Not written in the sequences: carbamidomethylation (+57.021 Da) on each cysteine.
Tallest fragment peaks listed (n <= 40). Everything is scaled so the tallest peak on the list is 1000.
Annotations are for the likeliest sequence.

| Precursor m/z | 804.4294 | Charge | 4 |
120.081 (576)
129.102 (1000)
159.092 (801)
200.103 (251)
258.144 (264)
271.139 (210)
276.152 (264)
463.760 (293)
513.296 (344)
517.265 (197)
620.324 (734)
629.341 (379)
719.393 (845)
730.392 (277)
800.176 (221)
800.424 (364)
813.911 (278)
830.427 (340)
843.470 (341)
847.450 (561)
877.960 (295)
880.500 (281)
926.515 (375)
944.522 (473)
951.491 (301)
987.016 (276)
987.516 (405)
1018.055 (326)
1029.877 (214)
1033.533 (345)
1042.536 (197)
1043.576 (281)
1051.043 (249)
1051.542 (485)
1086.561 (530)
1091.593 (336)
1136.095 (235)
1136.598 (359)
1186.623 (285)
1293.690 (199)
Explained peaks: 120.081 [imm. F], 129.102 [y1-18], 159.092 [imm. W], 200.103 [internal AQ], 258.144 [y2-18], 271.139 [internal AQA], 276.152 [y2], 463.760 [b9-18^2], 513.296 [b10-18^2], 517.265 [y8^2], 620.324 [y5], 629.341 [b6], 719.393 [y6], 730.392 [b7], 800.176 [prec-17^4], 800.424 [prec-17^4 13C], 813.911 [y13^2], 830.427 [y7-17], 843.470 [b8], 847.450 [y7], 877.960 [y14^2], 926.515 [b9-18], 944.522 [b9], 951.491 [y15^2], 987.016 [y16^2], 987.516 [y16^2 13C], 1018.055 [b19^2], 1033.533 [y8], 1042.536 [y17-17^2], 1043.576 [b10], 1051.043 [y17^2], 1051.542 [y17^2 13C], 1086.561 [y18^2], 1091.593 [b20^2], 1136.095 [y19^2], 1136.598 [y19^2 13C], 1186.623 [y20^2], 1293.690 [y22^2]
Proposed peptide: KMAQAVTLTVAQAFKVAFEFWQVSKEEK
ID confidence: 0.99
Other candidates: nothing close
Elemental formula: C149H232N36O41S
Precursor mass error: -0.4 ppm
Bond coverage: 16 of 27
Stretches of unproven order: K1-V6, V16-E19, S24-E26, E27-K28

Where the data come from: Sample: Homo sapiens. For digestion, trypsin was used. Fragment ions were generated by HCD.